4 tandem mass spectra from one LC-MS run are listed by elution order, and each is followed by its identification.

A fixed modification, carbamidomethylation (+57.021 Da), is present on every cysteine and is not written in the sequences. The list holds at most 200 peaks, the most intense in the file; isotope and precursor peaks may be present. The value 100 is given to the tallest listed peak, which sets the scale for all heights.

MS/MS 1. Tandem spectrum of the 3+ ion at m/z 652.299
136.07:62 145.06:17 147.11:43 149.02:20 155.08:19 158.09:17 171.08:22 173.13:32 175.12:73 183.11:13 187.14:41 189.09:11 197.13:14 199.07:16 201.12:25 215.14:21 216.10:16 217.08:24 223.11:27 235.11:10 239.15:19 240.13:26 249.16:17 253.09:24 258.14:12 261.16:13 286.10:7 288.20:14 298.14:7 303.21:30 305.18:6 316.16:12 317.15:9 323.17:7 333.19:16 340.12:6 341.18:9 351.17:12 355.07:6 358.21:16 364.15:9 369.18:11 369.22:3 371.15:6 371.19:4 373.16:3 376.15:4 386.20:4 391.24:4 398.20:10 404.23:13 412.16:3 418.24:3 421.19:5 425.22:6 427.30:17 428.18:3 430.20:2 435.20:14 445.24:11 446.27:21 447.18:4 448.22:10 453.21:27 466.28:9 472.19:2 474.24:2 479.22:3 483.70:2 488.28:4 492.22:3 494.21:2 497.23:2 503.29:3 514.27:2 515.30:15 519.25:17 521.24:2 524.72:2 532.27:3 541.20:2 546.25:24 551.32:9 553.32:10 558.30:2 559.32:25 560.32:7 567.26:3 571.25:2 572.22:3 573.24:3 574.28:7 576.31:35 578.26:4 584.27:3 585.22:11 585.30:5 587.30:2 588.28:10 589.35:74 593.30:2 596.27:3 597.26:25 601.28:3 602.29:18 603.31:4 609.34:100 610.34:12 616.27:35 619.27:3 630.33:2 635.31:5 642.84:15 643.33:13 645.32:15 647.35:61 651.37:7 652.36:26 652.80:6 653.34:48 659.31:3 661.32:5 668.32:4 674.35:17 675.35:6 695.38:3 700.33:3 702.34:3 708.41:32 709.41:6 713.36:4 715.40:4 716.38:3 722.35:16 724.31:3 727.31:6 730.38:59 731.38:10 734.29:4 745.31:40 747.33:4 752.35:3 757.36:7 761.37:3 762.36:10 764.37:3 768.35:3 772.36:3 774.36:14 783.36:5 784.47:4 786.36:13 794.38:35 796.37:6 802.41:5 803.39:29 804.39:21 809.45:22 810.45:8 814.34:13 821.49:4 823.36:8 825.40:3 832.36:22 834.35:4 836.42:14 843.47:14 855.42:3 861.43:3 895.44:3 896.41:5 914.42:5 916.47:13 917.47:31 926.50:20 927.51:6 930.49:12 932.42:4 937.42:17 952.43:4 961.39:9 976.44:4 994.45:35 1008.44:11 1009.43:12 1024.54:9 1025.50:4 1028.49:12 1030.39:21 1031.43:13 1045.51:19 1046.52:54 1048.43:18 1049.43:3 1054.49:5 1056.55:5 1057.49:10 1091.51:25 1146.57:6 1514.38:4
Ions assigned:
147.11	y1 +K
303.21	y2 +R
418.24	y3 +D
576.31	y5 +GT
647.35	y6 +A
794.38	y7 +M(+15.99)
253.09	b2 +HD
340.12	b3 +S
453.21	b4 +L
616.27	b5 +Y
745.31	b6 +E
373.16	b6++
832.36	b7 +S
961.39	b8 +E
1048.43	b9 +S
524.72	b9++
558.30	y5-H2O
730.38	y7-CH4SO
843.47	y8-CH4SO
1146.57	y11-CH4SO
435.20	b4-H2O
727.31	b6-H2O
364.15	b6-H2O++
814.34	b7-H2O
472.19	b8-H2O++
425.22	a4
430.20	internal GTDR
136.07	immonium Y
731.38	y7-CH4SO iso1
1049.43	b9 iso1
Peptide: HDSLYESESIM(+15.99)AGTDRK
Match confidence: almost certain
Stretches of unproven order: H1-D2, G13-T14
Probable second peptide in the scan: QKEIEDALAER, 2+, precursor 651.34. Ions: y1 175.12, b3 386.20, y4 488.28, y5 559.32, y6 674.35, y7 803.39, y8 916.47, y9 1045.51

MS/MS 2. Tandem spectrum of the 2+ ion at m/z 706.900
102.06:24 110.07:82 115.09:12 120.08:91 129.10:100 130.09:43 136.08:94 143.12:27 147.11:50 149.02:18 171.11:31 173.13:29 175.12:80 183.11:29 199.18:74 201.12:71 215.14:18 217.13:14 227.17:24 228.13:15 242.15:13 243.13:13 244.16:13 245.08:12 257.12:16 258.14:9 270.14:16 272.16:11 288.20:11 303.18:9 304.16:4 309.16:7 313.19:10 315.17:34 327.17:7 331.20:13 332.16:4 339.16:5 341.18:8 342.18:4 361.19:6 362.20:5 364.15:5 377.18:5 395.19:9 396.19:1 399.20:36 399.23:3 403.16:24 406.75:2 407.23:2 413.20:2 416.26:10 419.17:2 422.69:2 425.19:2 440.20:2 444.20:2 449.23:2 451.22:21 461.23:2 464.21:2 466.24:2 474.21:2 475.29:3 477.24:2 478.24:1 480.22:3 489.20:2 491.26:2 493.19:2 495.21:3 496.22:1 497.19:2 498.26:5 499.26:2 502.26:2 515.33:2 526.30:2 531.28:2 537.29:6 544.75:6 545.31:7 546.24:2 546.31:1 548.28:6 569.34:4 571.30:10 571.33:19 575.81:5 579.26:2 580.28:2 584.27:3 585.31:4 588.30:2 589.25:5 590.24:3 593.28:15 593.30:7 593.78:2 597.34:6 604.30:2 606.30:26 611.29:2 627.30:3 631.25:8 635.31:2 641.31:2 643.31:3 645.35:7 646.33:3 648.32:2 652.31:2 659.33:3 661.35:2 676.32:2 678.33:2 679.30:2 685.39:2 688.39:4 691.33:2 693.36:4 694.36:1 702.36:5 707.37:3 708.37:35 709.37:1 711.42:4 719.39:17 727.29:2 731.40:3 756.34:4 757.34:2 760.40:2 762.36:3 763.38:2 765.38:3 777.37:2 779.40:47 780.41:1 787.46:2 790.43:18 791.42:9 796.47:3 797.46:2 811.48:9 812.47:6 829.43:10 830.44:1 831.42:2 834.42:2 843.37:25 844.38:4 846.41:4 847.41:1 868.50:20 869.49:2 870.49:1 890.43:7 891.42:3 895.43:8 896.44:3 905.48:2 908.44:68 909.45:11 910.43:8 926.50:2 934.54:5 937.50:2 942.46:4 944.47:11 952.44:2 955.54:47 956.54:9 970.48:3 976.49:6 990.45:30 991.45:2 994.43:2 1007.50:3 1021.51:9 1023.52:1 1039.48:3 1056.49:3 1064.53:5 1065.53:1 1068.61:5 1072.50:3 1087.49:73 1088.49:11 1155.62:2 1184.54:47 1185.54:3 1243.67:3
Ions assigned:
175.12	y1 +R
288.20	y2 +L
515.33	y4 +NL
811.48	y7 +PQA
868.50	y8 +G
955.54	y9 +S
1068.61	y10 +I
171.11	b2 +VA
258.14	b3 +S
569.34	y5-NH3
526.30	y10-NH3++
327.17	b4-H2O
143.12	a2
956.54	y9 iso1
Peptide: VASSISGPQANLLR
Match confidence: highly likely
Organism: Schistosoma mansoni | Stretches of unproven order: V1-A2, P8-A10, N11-L12

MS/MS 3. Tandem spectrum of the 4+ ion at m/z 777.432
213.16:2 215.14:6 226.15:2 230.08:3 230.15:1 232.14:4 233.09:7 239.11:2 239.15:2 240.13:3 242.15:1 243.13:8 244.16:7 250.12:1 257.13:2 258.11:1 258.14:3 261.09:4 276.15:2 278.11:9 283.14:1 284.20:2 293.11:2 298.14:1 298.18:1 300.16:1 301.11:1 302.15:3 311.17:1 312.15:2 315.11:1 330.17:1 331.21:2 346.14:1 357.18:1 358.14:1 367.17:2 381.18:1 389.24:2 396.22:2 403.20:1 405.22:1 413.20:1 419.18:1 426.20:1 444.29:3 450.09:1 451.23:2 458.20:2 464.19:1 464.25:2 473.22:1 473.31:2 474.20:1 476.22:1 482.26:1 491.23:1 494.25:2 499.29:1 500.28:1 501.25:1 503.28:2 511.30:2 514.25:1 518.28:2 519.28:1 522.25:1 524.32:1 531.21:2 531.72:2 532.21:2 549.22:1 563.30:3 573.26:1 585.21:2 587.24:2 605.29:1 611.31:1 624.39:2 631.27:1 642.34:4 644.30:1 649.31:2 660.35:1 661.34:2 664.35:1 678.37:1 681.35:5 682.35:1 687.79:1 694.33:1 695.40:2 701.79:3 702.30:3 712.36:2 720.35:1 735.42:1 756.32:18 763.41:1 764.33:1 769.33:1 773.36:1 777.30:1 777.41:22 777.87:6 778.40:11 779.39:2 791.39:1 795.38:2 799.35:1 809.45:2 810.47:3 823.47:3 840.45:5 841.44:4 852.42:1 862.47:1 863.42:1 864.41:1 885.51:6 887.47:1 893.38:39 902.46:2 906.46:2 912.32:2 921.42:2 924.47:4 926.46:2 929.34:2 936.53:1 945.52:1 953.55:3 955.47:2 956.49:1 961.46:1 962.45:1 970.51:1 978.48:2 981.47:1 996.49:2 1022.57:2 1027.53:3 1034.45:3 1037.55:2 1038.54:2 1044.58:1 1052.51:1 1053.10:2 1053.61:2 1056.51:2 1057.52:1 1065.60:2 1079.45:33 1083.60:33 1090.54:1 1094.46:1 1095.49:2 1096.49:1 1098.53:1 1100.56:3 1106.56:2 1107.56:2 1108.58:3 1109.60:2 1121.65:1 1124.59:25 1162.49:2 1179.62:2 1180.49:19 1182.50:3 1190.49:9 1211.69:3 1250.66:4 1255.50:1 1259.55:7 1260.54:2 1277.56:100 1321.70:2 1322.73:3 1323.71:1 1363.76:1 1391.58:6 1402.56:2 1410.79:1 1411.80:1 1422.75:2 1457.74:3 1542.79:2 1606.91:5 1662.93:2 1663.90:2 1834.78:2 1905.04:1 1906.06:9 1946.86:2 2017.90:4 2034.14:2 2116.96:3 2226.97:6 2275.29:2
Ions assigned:
244.16	y2 +PK
473.31	y4 +TK
885.51	y8
1083.60	y10 +PT
1211.69	y11 +K
1410.79	y13 +AQ
1606.91	y15 +PV
1906.06	y18 +PTT
2034.14	y19 +K
1053.10	y20++ +A
735.42	y21+++ +V
2275.29	y22 +A
284.20	b3 +AVI
500.28	b5 +ES
226.15	y2-H2O
1065.60	y10-H2O
1322.73	y12-NH3
1044.58	y20-NH3++
482.26	b5-H2O
840.45	b17-NH3++
1411.80	y13 iso1
Peptide: AVIESFNAAVAKPTTPVAQKPTPSVETKPK
Match confidence: highly likely
Stretches of unproven order: A1-I3, E4-S5, F6-A8, P13-T15, P16-V17, A18-Q19, P21-T22, P23-E26, T27-K28, P29-K30

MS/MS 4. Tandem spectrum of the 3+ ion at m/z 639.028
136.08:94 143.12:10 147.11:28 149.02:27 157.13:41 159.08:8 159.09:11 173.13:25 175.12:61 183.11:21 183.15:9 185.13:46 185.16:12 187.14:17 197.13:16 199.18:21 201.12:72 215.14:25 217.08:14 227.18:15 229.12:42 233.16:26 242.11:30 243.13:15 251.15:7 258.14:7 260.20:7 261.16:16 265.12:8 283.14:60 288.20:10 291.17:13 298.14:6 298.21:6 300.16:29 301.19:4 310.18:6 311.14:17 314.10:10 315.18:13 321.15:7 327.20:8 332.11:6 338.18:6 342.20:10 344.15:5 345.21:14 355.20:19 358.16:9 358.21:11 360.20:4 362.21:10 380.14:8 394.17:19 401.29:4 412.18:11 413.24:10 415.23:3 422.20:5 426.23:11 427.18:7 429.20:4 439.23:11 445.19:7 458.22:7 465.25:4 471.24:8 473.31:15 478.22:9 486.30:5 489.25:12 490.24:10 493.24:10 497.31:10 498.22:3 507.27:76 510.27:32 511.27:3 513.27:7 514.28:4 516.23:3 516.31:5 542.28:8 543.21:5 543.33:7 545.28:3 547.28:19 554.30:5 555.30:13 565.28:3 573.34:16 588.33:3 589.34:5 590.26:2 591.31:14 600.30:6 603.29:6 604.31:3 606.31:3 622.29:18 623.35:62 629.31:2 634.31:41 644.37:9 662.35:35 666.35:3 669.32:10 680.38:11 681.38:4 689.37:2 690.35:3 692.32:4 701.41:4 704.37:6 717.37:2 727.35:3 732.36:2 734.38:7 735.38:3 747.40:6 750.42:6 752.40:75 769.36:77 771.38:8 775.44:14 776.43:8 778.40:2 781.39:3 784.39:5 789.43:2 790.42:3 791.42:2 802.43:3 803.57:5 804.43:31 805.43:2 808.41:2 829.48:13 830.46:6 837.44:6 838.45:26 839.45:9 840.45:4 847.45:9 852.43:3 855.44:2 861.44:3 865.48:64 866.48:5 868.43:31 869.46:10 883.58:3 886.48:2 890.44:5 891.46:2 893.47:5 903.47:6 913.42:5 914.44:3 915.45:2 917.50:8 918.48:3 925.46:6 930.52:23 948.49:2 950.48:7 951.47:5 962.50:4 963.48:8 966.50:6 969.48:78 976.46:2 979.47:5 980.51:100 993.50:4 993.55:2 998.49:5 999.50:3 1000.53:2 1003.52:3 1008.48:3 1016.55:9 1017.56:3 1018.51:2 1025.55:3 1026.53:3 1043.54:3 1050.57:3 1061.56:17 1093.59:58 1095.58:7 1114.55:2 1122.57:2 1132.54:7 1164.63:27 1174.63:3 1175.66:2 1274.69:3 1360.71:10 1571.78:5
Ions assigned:
147.11	y1 +K
291.17	y3 +SG
362.21	y4 +A
547.28	y7 +GGA
634.31	y8 +S
747.40	y9 +I
804.43	y10 +G
917.50	y11 +I
242.11	b2 +(+42.01)-AQ
355.20	b3 +I
426.23	b4 +A
513.27	b5 +S
415.23	y5-H2O
623.35	b6-H2O
327.20	a3
805.43	y10 iso1
Peptide: (+42.01)-AQIASKPFLIGISGGAASGK
Match confidence: highly likely
Organism: Schistosoma mansoni | Stretches of unproven order: A1-Q2, K6-L9, G14-A16, S18-G19
Probable second peptide in the scan: IDSEIDALMTGALDKPTK, 3+, precursor 640.00. Ions: b2 229.12, y3 345.21, b4 445.19, y4 473.31, y6 701.41, y8 829.48, y9 930.52, y10 1061.56, y13 1360.71

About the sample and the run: Sample: Schistosoma mansoni. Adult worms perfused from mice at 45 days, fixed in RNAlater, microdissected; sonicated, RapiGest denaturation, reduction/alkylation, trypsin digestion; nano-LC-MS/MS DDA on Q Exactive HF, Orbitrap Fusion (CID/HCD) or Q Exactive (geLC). Proteins were proteolysed with trypsin.